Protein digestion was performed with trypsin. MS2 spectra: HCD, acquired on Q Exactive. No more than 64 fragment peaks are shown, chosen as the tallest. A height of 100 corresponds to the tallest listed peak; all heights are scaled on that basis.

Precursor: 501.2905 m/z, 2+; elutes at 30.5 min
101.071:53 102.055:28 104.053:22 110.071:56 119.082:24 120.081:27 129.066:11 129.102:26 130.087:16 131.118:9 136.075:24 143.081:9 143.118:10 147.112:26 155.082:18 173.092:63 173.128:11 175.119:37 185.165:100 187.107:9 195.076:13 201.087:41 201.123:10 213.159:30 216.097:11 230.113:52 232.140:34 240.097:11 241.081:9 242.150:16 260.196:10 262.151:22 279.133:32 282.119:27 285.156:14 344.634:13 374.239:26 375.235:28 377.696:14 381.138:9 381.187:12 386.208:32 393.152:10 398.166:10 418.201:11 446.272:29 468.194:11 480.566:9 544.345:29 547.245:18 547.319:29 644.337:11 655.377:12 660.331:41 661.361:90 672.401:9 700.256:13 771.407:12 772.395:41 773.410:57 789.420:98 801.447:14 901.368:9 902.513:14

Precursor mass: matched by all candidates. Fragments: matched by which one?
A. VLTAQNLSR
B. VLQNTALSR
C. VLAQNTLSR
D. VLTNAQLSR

It is B, VLQNTALSR.

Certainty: 0.99
Matched peaks: 101.071: imm(Q), 175.119: y1, 185.165: a2, 213.159: b2, 262.151: y2, 375.235: y3, 386.208: y7-H2O^2, 446.272: y4, 547.319: y5, 644.337: y6-NH3, 661.361: y6, 771.407: y7-H2O, 772.395: y7-NH3, 789.420: y7, 902.513: y8